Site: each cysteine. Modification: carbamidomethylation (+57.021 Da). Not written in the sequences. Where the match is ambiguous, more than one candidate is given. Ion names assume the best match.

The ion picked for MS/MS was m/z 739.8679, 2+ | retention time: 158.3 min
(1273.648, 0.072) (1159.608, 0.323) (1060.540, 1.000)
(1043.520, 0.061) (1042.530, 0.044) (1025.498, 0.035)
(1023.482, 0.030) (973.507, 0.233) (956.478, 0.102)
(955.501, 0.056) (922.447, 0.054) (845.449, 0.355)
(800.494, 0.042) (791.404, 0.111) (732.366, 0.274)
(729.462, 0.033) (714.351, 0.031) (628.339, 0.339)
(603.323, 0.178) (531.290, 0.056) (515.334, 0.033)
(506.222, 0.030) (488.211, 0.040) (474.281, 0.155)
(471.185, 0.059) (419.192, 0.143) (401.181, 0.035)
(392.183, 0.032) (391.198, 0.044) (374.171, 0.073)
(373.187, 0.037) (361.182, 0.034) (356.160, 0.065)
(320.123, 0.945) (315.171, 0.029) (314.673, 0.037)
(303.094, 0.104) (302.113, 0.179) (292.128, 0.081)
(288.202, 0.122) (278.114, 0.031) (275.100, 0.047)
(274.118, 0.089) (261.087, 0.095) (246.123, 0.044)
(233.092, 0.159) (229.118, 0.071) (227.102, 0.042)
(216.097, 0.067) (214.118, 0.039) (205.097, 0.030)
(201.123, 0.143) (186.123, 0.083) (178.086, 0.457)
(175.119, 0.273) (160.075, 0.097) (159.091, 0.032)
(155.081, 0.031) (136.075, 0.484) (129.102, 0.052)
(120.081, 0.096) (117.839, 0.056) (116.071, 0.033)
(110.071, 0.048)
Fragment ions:
136.075	Imm-Y
159.091	Imm-W
175.119	y1
178.086	a1
186.123	internal-NV-CO
214.118	internal-NV
216.097	internal-SQ
288.202	y2
292.128	a2
302.113	b2-H2O
303.094	b2-NH3
320.123	b2
391.198	a3
401.181	b3-H2O
419.192	b3
474.281	y3
488.211	b4-H2O
506.222	b4
603.323	y4
714.351	y5-H2O
732.366	y5
845.449	y6
955.501	y7-H2O
956.478	y7-NH3
973.507	y7
1042.530	y8-H2O
1043.520	y8-NH3
1060.540	y8
1159.608	y9
1273.648	y10
Top hit: [+42.0106]-YNVSQLEEWLR
Confidence in the match: 80%
Competing matches: something unlisted (20%)

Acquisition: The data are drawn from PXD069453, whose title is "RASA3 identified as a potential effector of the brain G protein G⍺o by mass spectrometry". Sampled organism(s): Mus musculus. Experimental condition: material: whole brain lysate immunoprecipitate; treatment: control IgG IP; extract: gel plug in-gel tryptic digest. Cleaved with trypsin. Note that the data were acquired on Q Exactive Plus with HCD fragmentation.